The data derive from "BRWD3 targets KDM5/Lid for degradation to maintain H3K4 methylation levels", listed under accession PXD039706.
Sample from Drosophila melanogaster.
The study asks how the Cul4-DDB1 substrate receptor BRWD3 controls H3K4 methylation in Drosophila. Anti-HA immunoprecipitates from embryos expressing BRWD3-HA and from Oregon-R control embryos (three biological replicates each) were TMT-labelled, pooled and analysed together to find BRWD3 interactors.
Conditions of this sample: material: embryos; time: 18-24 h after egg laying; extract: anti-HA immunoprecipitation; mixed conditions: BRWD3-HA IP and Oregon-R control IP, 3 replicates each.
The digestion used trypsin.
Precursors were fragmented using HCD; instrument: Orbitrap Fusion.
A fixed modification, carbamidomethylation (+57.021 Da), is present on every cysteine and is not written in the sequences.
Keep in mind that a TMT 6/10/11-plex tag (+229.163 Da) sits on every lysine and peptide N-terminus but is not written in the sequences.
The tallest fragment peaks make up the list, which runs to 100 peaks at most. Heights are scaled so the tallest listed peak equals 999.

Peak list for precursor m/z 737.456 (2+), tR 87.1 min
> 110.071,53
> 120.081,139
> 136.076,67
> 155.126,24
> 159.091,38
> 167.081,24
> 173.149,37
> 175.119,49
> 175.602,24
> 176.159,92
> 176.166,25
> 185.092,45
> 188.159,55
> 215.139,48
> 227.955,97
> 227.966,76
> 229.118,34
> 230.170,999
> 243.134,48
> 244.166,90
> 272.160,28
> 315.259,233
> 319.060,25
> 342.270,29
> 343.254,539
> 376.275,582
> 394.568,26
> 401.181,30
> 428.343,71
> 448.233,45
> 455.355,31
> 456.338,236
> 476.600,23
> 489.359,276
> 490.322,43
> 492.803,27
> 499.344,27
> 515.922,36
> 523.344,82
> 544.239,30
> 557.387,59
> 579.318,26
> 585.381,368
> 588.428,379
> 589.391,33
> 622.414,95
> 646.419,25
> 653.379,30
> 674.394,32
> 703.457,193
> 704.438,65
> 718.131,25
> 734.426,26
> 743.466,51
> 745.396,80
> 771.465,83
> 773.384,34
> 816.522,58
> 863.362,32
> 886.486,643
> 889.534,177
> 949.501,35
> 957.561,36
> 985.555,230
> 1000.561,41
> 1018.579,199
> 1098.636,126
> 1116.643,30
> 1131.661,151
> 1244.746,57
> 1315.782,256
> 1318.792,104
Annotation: 159.091 (W immonium), 215.139 (IE-CO internal), 230.170 (tag ion), 243.134 (IE internal), 315.259 (a1), 343.254 (b1), 376.275 (y1), 401.181 (WDV internal), 428.343 (a2), 456.338 (b2), 489.359 (y2), 544.239 (IEWD internal), 557.387 (a3), 585.381 (b3), 588.428 (y3), 703.457 (y4), 743.466 (a4), 771.465 (b4), 886.486 (b5), 889.534 (y5), 957.561 (a6), 985.555 (b6), 1000.561 (y6-H2O), 1018.579 (y6), 1098.636 (b7), 1131.661 (y7)
ID: LIEWDVIK
Certainty: almost certain
Modifications: only the fixed ones; Matched intensity: 71%; Cleavages seen: 7 of 7; Protein match: Lethal (3) 72Dn, isoform B (l(3)72Dn, M9PFG1); Location: 93-100; Stretches of unproven order: none